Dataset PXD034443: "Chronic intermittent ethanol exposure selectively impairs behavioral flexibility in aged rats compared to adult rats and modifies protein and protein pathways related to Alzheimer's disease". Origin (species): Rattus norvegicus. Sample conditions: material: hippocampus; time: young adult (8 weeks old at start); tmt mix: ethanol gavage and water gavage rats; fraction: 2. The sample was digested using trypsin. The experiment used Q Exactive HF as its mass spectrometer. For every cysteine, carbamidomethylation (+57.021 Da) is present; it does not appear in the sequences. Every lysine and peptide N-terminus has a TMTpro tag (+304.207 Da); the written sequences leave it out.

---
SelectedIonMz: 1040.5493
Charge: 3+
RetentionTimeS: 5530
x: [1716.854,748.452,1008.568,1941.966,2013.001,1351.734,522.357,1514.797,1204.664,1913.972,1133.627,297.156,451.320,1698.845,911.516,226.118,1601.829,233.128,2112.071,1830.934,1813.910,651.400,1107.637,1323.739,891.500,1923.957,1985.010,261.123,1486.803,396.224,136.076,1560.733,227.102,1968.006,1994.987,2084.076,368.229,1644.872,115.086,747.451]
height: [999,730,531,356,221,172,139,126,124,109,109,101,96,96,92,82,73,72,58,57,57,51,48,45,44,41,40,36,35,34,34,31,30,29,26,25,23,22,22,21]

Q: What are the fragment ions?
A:
* 451.320 = y1
* 522.357 = y2
* 651.400 = y3
* 748.452 = y4
* 911.516 = y5
* 1008.568 = y6
* 1107.637 = y7
* 891.500 = b5
* 1133.627 = b7
* 1204.664 = b8
* 1351.734 = b9
* 1514.797 = b10
* 1601.829 = b11
* 1716.854 = b12
* 1813.910 = b13
* 1941.966 = b14
* 2013.001 = b15
* 2112.071 = b16
* 1698.845 = b12-H2O
* 1923.957 = b14-H2O
* 1994.987 = b15-H2O
* 1323.739 = a9
* 1486.803 = a10
* 1913.972 = a14
* 1985.010 = a15
* 2084.076 = a16
* 226.118 = internal PQ
* 227.102 = internal PE
* 233.128 = internal PY-CO
* 261.123 = internal PY
* 297.156 = internal PQA
* 396.224 = internal PQAV
* 136.076 = immonium Y

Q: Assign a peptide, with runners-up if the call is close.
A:
1) RGPFELEAFYSDPQAVPYPEAK (prob. 0.99)

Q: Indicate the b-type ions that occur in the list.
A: b5, b7, b8, b9, b10, b11, b12, b13, b14, b15 and b16.

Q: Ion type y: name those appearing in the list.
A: y1, y2, y3, y4, y5, y6 and y7.

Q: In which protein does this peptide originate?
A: Heat shock protein 105 kDa (Hsph1, Q66HA8), residues 437 to 458.